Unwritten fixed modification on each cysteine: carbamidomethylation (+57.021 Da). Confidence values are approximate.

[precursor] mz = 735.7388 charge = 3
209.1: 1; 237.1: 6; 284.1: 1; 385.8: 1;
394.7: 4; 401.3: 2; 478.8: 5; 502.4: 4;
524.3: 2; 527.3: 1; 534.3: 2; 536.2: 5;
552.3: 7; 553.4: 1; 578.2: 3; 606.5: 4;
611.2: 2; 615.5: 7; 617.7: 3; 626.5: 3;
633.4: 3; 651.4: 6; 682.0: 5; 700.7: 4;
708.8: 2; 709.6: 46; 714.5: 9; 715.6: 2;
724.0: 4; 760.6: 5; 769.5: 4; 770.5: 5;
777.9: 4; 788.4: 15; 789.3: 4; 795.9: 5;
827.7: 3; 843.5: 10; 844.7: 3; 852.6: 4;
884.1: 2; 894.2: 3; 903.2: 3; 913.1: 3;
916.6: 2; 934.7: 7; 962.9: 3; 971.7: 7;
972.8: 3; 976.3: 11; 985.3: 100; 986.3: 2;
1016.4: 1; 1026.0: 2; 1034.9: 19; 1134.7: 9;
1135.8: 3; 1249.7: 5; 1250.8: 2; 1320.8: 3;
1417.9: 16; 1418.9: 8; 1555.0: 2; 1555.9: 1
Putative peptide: HVTTIVHPADYQEVLTLLR
Confidence: 0.99
Alternatives: none
PTMs: none | Calculated mass: 2204.1954 Da | Precursor error: -0.4 ppm | Intensity explained: 83% | Cleavages seen: 16 of 18 | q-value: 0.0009 | Species: Staphylococcus aureus | Measured neutral mass: 2204.195 Da | Residues whose order the peaks leave open: L17-R19
Interpreted peaks: b2+ at 237.1, y3+ at 401.3, b9++ at 478.8, y4+ at 502.4, b5+ at 552.3, b5+ iso1 at 553.4, y5+ at 615.5, b6-H2O+ at 633.4, b6+ at 651.4, b12++ at 682.0, y12++ at 709.6, y6+ at 714.5, y6+ iso1 at 715.6, b7-H2O+ at 770.5, y13++ at 777.9, b7+ at 788.4, b7+ iso1 at 789.3, b14++ at 795.9, y14++ at 827.7, y7+ at 843.5, y7+ iso1 at 844.7, b15++ at 852.6, y15++ at 884.1, b16++ at 903.2, y16++ at 934.7, y8+ at 971.7, y8+ iso1 at 972.8, y17-H2O++ at 976.3, y17++ at 985.3, y18++ at 1034.9, y9+ at 1134.7, y9+ iso1 at 1135.8, y10+ at 1249.7, y10+ iso1 at 1250.8, y11+ at 1320.8, y12+ at 1417.9, y12+ iso1 at 1418.9

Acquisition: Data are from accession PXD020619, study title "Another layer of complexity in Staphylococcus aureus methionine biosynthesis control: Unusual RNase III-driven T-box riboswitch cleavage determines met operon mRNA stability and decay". The origin of the sample is Staphylococcus aureus subsp. aureus str. Newman. Sample details: strain: Newman; material: cells; medium: chemically defined medium without methionine; treatment: methionine addition after methionine deprivation; dose: 10 mM methionine. Digestion was done with trypsin. Low-resolution MS/MS; allow 0.5 m/z on fragment masses.